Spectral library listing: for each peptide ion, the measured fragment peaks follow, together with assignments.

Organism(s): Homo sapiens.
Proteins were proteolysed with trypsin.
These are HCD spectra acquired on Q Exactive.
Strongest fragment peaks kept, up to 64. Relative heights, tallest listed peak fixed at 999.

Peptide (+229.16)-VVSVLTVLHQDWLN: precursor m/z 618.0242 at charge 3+
132.081:48
133.061:999 <y1>
136.076:61
155.093:101
159.092:377 <Imm-W>
197.129:54
201.124:52 <TV internal>
223.156:53 <LH-CO internal>
226.082:47
229.118:67 <y2-NH3>
230.171:327 <cleaved tag>
234.124:46
244.094:76 <QD internal>
246.145:65 <y2>
251.150:222 <LH internal>
266.125:216 <HQ internal>
301.245:142 <a1>
329.239:382 <b1>
346.115:86
363.142:158
376.276:119
379.210:64 <LHQ internal>
381.152:465 <HQD internal>
405.769:295
414.292:60
414.774:175
428.307:377 <b2>
441.306:45
455.303:220
489.359:103
494.236:194 <LHQD internal>
497.329:205 <b3-H2O>
515.340:587 <b3>
539.237:84
542.350:76
567.231:58 <HQDW internal>
586.415:155 <a4>
589.381:178 <b9 2+>
593.305:54
596.398:217 <b4-H2O>
597.894:114
604.388:64
614.409:710 <b4>
653.409:200 <b10 2+>
656.395:232
694.352:47
701.916:77 <b11-H2O 2+>
702.415:83 <b11-NH3 2+>
710.923:663 <b11 2+>
726.490:49
727.493:598 <b5>
769.481:50
770.480:73
781.454:45
781.969:77
784.509:87
789.967:70
810.530:604 <b6-H2O>
828.541:732 <b6>
883.579:48
899.612:57 <a7>
909.599:581 <b7-H2O>
927.610:285 <b7>
1040.693:516 <b8>
Estimated probability: 0.99

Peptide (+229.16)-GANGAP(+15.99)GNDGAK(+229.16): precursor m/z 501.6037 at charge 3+
143.081:167 <P(+15.99)G-CO internal>
158.092:18
171.076:228 <P(+15.99)G internal>
171.113:72
175.119:21
183.113:36
199.108:46
228.134:45
230.077:43 <ND internal>
230.170:271 <cleaved tag>
236.639:39
240.098:17
257.124:21
270.072:18
285.119:210 <P(+15.99)GN internal>
286.103:34
287.191:68 <b1>
315.177:17
327.094:18
330.234:89 <a2>
358.229:155 <b2>
376.251:16
376.276:584 <y1>
376.698:20
383.118:63
388.229:87
400.146:205 <P(+15.99)GND internal>
434.722:36
440.141:46
443.727:46 <y7-NH3 2+>
444.277:46 <a3>
447.313:231 <y2>
452.239:53 <y7 2+>
472.272:334 <b3>
483.183:41
485.302:17
490.319:69
504.296:18
504.334:579 <y3>
529.293:999 <b4>
555.307:60
571.333:20
572.336:728 <a5>
577.350:236
583.302:37 <b5-NH3>
600.330:611 <b5>
619.361:192 <y4>
671.375:16
678.398:170
688.381:63
716.379:36 <y5-NH3>
728.394:36
733.405:82 <y5>
755.388:21
770.399:45 <b7>
772.411:47 <y6-H2O>
773.400:83 <y6-NH3>
775.448:91
790.425:110 <y6>
844.447:40
845.453:47
846.457:47
886.448:46 <y7-NH3>
903.473:51 <y7>
Estimated probability: 0.90

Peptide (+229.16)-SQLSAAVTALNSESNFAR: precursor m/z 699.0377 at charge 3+
120.081:145 <Imm-F>
136.076:67
143.118:51
145.097:47 <TA-CO internal>
158.092:44 <y1-NH3>
173.092:52 <TA internal>
175.119:222 <y1>
183.113:162 <LS-H2O internal>
188.159:48
201.124:73 <LS internal>
202.082:79 <NS internal>
228.135:47 <LN internal>
230.170:669 <cleaved tag>
246.156:55 <y2>
248.181:275
254.150:188
314.187:354
317.202:56 <b1>
323.192:78
349.150:43 <SNF internal>
349.705:436
358.710:108
376.276:249
386.260:47
393.225:53 <y3>
394.228:170
444.264:57
445.261:218 <b2>
473.328:44
485.282:131
489.360:73
494.287:90
499.757:93
507.266:51 <y4>
529.765:56
530.352:47 <a3>
558.345:190 <b3>
594.300:222 <y5>
627.365:237 <b4-H2O>
641.382:80
645.377:342 <b4>
686.393:81
688.419:92 <a5>
716.414:786 <b5>
723.342:124 <y6>
757.431:100
759.455:58 <a6>
761.403:46
786.454:48
787.451:999 <b6>
810.374:279 <y7>
886.520:162 <b7>
906.406:45 <y8-H2O>
907.391:170 <y8-NH3>
908.473:48
924.417:437 <y8>
969.566:83 <b8-H2O>
987.575:49 <b8>
1020.479:62 <y9-NH3>
1037.501:262 <y9>
1108.538:145 <y10>
1192.561:62 <y11-NH3>
1209.585:150 <y11>
1239.692:105
Estimated probability: 0.99

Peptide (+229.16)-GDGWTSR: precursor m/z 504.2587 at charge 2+
120.081:40
134.027:115
136.076:196
143.081:89
158.092:408 <y1-NH3>
159.091:203 <Imm-W>
161.038:169
166.061:103
167.055:92
171.076:107
175.119:790 <y1>
179.048:183
186.153:102
188.159:101
189.087:73
230.170:940 <cleaved tag>
231.043:49
235.119:291
245.124:260 <y2-NH3>
248.181:627
262.150:107 <y2>
267.108:49
272.192:42
287.191:85 <b1>
299.062:133
300.062:149
300.161:45
304.218:41
309.166:184
322.053:81
328.161:46
330.234:116
345.156:41 <GWT internal>
346.172:103 <y3-NH3>
365.239:131
376.276:286
402.219:633 <b2>
418.995:44
422.562:103
422.896:85
447.312:45
459.239:398 <b3>
482.243:138
495.253:188 <parent-H2O 2+>
500.287:259
519.795:48
564.809:413
588.290:41 <y5-H2O>
599.301:103
606.300:999 <y5>
617.324:625 <a4>
633.339:83
645.320:485 <b4>
718.373:104 <a5>
728.360:179 <b5-H2O>
746.367:220 <b5>
778.348:133
832.359:70
835.376:124
849.385:337
850.383:545
851.397:189
852.394:334
853.394:387
Estimated probability: 0.99

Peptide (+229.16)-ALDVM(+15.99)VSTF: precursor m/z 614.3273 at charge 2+
120.081:206 <Imm-F>
136.076:116
143.082:34
158.093:30
161.092:57 <ST-CO internal>
166.086:209 <y1>
171.077:65 <ST-H2O internal>
175.119:120
188.160:26
189.087:57 <ST internal>
212.103:28
219.117:24 <VM(+15.99)-CO internal>
221.129:24
230.170:259 <cleaved tag>
247.111:29 <VM(+15.99) internal>
248.181:64
249.124:47 <y2-H2O>
262.151:26
267.134:88 <y2>
273.213:38 <a1>
288.203:64
301.208:117 <b1>
307.694:36
315.260:35
318.145:90
331.217:26
343.255:97
356.215:24
365.239:32
376.276:130
386.297:28 <a2>
388.214:29
391.753:88
414.292:92 <b2>
440.261:49
449.268:28
501.324:26 <a3>
513.335:74
528.315:35
529.319:999 <b3>
542.351:57
554.351:100
584.371:39
600.393:76 <a4>
625.355:29
626.358:46
627.395:26
628.388:978 <b4>
639.439:41
655.434:42
667.435:102
683.431:31
711.424:269 <b5-CH4SO>
760.368:22
775.423:362 <b5>
782.507:29
810.494:33 <b6-CH4SO>
868.485:46
874.491:32 <b6>
879.511:23
901.537:27
1068.592:23
1069.594:56
1072.597:35
Estimated probability: 0.99